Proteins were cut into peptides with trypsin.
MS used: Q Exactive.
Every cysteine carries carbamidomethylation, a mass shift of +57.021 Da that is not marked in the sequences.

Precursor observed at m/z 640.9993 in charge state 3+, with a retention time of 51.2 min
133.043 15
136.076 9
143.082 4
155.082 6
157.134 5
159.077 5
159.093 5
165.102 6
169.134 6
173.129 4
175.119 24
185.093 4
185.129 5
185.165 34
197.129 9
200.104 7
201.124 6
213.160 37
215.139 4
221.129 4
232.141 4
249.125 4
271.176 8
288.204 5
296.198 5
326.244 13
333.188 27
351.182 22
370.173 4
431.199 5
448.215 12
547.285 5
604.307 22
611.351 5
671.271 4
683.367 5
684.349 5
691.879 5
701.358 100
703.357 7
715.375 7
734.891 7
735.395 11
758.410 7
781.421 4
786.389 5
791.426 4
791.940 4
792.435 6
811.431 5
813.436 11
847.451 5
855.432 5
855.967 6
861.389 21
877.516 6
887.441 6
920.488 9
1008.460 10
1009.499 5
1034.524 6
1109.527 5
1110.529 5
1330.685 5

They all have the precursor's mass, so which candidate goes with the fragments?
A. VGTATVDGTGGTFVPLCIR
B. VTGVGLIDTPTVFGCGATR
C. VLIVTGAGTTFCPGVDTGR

Choice C (VLIVTGAGTTFCPGVDTGR). The b and y ions that match come to 3 for A, 2 for B and 13 for C.

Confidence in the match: very high, 99%
Peak identities: y7 at 701.358 | b2 at 213.160 | a2 at 185.165 | y3 at 333.188 | y1 at 175.119 | y7^2+ at 351.182 | y6 at 604.307 | y8 at 861.389 | imm(C(cam)) at 133.043 | b3 at 326.244 | y4 at 448.215 | y9 at 1008.460 | internal-PG at 155.082 | internal-VT at 201.124 | internal-TG at 159.077 | y5 at 547.285 | y8^2+ at 431.199 | internal-TF at 249.125 | internal-VT-CO at 173.129 | y2 at 232.141 | internal-TF-CO at 221.129